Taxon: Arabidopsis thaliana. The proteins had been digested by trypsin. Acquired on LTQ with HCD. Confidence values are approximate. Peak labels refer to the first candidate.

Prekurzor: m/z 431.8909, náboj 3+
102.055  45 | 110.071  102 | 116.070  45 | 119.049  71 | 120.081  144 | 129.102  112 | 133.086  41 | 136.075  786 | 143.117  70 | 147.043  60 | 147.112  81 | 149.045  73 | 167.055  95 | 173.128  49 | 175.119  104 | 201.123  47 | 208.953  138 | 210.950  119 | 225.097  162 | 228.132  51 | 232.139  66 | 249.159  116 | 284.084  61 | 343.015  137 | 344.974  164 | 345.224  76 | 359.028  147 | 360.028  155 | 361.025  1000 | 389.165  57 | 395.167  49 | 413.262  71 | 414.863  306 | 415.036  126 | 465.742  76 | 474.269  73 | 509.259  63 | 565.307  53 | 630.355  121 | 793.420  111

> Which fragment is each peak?
175.12,y1
232.14,y2
345.22,y3
474.27,y4
630.36,y6
793.42,y7
465.74,y8++
509.26,y9++
249.16,a2
102.06,immonium E
110.07,immonium H
136.08,immonium Y

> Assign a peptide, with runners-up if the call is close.
YLSHYGVELGR
Reliability: confident, 99%

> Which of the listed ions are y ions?
y1, y2, y3, y4, y6, y7, y8 and y9.

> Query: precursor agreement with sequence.
Compared with the calculated m/z (431.8911), the error amounts to -0.4 ppm.

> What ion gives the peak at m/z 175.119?
mz=175.119; ion=y1; description=the last residue (R), charge 1+

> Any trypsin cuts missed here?
None.